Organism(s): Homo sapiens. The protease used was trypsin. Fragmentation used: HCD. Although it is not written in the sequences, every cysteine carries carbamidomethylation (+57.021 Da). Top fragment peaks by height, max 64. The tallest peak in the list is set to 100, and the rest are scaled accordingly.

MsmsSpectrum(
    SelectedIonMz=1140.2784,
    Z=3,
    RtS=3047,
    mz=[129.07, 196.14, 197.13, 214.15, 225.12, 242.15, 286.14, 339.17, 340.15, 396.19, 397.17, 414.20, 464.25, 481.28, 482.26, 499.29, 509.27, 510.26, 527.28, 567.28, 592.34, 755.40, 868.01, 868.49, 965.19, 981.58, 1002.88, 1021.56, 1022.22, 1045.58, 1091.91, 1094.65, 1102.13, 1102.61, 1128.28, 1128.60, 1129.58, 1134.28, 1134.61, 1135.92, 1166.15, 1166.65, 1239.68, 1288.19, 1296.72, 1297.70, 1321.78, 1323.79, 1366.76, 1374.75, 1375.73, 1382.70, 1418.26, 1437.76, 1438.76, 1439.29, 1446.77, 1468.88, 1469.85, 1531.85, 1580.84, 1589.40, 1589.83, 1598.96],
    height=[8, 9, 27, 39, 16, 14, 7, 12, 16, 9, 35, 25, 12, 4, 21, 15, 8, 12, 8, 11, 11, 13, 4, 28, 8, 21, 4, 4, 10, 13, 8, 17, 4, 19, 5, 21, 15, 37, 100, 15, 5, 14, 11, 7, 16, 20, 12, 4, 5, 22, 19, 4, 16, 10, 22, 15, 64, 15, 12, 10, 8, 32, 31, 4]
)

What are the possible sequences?
QIDGIGSGVNFQLNNQHKFNILILYSTTRK - very high, 99%

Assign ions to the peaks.
ion	m/z
a2	214.15
b2-NH3	225.12
b2	242.15
internal IDG	286.14
b3-H2O	339.17
b3-NH3	340.15
b4-H2O	396.19
b4-NH3	397.17
b4	414.20
a5	499.29
b5-H2O	509.27
b5-NH3	510.26
b5	527.28
b6-NH3	567.28
y5	592.34
y6	755.40
y7	868.49
y8	981.58
y27^3	1021.56
y17^2	1045.58
y9	1094.65
y18^2	1102.13
precursor-H2O^3	1134.28
precursor-NH3^3	1134.61
y19^2	1166.15
y20^2	1239.68
y21-NH3^2	1288.19
y21^2	1296.72
y11	1321.78
y23^2	1374.75
y24^2	1418.26
y25-H2O^2	1437.76
y25^2	1446.77
y12	1468.88
y27^2	1531.85
y28-NH3^2	1580.84